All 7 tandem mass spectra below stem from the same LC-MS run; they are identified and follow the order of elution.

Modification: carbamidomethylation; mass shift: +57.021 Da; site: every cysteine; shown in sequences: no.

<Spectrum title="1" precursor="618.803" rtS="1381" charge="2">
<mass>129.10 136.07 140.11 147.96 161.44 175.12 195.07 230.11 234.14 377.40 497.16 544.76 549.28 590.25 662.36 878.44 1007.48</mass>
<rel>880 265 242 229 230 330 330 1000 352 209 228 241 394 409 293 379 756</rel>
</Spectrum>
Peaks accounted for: y2 +SK = 234.14, y5 +SEV = 549.28, y6 +L = 662.36, y8 +SE = 878.44, y9 +E = 1007.48, b2 +TQ = 230.11, y1-18 = 129.10
Potential peptides:
1. TQESELSEVSK 99%
PTMs: none | Molecular formula: C50H85N13O23 | Calculated mass: 1235.5881 Da | Share of listed intensity explained: 60% | Residues whose order the peaks leave open: T1-Q2, S4-E5, S7-V9, S10-K11

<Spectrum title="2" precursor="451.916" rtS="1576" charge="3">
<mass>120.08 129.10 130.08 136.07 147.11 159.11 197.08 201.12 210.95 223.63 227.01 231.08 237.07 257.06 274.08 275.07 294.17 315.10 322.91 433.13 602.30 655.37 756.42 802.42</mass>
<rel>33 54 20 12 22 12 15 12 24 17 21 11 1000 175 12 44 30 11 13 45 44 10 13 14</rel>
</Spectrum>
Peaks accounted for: y1 +K = 147.11, y3^2 +VA = 159.11, b2 +RH = 294.17, y1-17 = 130.08, y2-17 = 201.12
Potential peptides:
1. RHPMVDSTIVAK 90%
PTMs: none | Molecular formula: C58H100N18O17S | Calculated mass: 1352.7235 Da | Share of listed intensity explained: 6% | Residues whose order the peaks leave open: R1-H2, P3-I9, V10-A11

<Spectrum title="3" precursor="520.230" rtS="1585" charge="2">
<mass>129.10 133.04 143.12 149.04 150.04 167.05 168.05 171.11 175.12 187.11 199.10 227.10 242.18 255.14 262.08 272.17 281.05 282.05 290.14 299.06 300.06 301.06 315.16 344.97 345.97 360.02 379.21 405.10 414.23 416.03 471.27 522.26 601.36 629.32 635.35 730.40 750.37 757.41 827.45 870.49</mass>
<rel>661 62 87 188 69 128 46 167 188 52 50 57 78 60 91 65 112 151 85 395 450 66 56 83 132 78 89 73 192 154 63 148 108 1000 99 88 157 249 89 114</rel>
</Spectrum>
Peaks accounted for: y1 +R = 175.12, y2 +P = 272.17, y4 +SY = 522.26, y5 +I = 635.35, y6 +D = 750.37, b3 +CED = 405.10, y2-17 = 255.14, a1 = 133.04, a2 = 262.08
Potential peptides:
1. CEDISYPR 90%
PTMs: only the fixed ones | Molecular formula: C43H66N12O16S | Calculated mass: 1038.4440 Da | Share of listed intensity explained: 15% | Residues whose order the peaks leave open: C1-E2, S5-Y6

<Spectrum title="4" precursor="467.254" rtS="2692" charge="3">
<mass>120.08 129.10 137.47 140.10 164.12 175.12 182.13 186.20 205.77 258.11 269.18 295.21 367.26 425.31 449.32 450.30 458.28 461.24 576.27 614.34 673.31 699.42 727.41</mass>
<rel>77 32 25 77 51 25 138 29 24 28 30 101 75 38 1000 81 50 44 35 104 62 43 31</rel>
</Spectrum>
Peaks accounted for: y1 +R = 175.12, y4 +ATN = 461.24, y5 +D = 576.27, y6 +P = 673.31, b5 = 614.34, b6 +L = 727.41
Potential peptides:
1. RLMVNLPDATNR 90%
PTMs: none | Molecular formula: C58H102N20O18S | Calculated mass: 1398.7402 Da | Share of listed intensity explained: 14% | Residues whose order the peaks leave open: R1-N5, A9-N11

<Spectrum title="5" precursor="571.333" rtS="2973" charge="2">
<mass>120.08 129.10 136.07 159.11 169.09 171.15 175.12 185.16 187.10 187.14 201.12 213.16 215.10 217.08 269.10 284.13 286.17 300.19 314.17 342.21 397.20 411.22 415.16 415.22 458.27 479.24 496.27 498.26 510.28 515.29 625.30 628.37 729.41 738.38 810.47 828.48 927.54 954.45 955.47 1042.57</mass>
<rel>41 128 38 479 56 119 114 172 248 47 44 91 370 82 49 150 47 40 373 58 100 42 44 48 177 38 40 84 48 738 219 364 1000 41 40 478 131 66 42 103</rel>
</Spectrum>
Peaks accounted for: y1 +R = 175.12, y4 +PSV = 458.27, y5 +G = 515.29, y6 +L = 628.37, y7 +T = 729.41, y8 +V = 828.48, y9 +V = 927.54, y10 +D = 1042.57, b2 +VD = 215.10, b3 +V = 314.17, y5-17 = 498.26, y8-18 = 810.47, b5-18 = 496.27, a2 = 187.10, a3 = 286.17, internal-VT = 201.12, internal-VVT = 300.19
Potential peptides:
1. VDVVTLGPSVR 99%
PTMs: none | Molecular formula: C50H88N14O16 | Calculated mass: 1140.6503 Da | Share of listed intensity explained: 67% | Residues whose order the peaks leave open: P8-V10

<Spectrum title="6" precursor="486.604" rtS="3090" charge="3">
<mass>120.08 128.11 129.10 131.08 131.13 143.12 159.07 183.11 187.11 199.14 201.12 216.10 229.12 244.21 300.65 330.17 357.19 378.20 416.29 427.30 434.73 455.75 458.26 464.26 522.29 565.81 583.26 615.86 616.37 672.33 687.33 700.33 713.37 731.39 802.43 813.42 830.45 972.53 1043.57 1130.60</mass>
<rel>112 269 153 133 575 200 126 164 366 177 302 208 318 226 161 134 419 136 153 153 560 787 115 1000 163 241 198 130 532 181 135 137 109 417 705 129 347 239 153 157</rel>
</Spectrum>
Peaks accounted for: y3 +LRK = 416.29, y5 +AE = 616.37, y6 +D = 731.39, y7 +A = 802.43, y8^2 +L = 458.26, y9 +G = 972.53, y10 +A = 1043.57, y10^2 = 522.29, y11 +S = 1130.60, y11^2 = 565.81, b2 +LD = 229.12, y1-18 = 129.10, y6-18 = 713.37, y6-18^2 = 357.19, a2 = 201.12, internal-SAG = 216.10
Potential peptides:
1. LDVSAGLADAELRK 99%
PTMs: none | Molecular formula: C62H108N18O22 | Calculated mass: 1456.7886 Da | Share of listed intensity explained: 40% | Residues whose order the peaks leave open: L1-D2, A10-E11, L12-K14

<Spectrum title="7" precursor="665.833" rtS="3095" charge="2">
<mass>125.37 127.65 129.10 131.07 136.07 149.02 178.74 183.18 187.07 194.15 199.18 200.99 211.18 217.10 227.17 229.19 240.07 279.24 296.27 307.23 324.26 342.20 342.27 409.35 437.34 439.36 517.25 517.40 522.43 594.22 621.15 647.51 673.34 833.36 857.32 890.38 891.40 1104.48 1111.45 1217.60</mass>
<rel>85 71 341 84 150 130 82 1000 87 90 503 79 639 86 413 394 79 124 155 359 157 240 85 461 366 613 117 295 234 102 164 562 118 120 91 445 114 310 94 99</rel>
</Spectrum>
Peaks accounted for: y5 = 517.25, y7 +GV = 673.34, y8 +C = 833.36, y9 +G = 890.38, y11 +DV = 1104.48, b2 +IL = 227.17, b3 +D = 342.20, a2 = 199.18
Potential peptides:
1. ILDVGCGVGGPMR 90%
PTMs: only the fixed ones | Molecular formula: C55H95N17O17S2 | Calculated mass: 1329.6533 Da | Share of listed intensity explained: 23% | Residues whose order the peaks leave open: G7-V8, G9-R13

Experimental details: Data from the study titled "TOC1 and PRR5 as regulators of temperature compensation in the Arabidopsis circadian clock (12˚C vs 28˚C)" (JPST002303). This one is from Arabidopsis thaliana. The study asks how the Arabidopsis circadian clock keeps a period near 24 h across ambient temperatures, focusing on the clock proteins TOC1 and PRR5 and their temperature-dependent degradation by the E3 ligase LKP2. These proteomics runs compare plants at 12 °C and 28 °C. The enzyme used for digestion was trypsin. MS2 spectra: HCD, acquired on Orbitrap Exploris 480.